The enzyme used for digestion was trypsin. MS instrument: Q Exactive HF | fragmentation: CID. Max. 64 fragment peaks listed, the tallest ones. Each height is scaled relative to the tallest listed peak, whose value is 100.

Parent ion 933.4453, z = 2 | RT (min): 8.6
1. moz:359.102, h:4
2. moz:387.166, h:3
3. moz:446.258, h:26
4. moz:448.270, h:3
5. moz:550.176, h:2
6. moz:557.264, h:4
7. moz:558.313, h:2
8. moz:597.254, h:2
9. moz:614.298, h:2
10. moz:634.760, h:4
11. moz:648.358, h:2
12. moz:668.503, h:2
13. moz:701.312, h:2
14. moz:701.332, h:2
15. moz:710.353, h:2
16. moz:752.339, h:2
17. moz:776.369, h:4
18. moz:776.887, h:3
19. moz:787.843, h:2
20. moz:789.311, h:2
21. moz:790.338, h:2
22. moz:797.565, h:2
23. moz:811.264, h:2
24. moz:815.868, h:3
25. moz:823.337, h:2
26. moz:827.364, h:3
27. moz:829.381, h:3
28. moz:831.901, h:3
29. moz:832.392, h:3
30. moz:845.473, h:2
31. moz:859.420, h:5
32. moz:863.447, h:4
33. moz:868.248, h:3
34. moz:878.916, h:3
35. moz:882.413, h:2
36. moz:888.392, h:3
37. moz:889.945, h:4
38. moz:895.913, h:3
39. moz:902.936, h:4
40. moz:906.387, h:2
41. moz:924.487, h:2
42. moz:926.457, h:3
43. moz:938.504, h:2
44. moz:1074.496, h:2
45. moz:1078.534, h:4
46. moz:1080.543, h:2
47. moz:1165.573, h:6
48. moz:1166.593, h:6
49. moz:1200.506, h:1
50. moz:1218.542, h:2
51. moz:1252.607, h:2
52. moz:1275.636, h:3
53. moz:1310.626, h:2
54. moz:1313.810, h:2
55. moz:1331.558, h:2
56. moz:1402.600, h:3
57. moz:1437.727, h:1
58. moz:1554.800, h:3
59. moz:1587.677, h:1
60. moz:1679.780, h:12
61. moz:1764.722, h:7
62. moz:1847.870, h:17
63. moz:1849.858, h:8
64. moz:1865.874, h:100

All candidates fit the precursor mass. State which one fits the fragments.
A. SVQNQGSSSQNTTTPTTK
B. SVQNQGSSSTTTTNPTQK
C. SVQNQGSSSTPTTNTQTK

SVQNQGSSSQNTTTPTTK, candidate A. b and y ion matches: 13 for A, 9 for B and 9 for C.

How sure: 0.99
Peak annotations: NQGS internal = 387.166, y4+ = 446.258, b5+ = 557.264, b6-NH3+ = 597.254, b6+ = 614.298, y6+ = 648.358, b7+ = 701.312, y14-H2O++ = 710.353, y15++ = 776.369, y8+ = 863.447, y17++ = 889.945, y10+ = 1078.534, y11+ = 1165.573, b12-H2O+ = 1200.506, b12+ = 1218.542, y12+ = 1252.607, b14-H2O+ = 1402.600, y16+ = 1679.780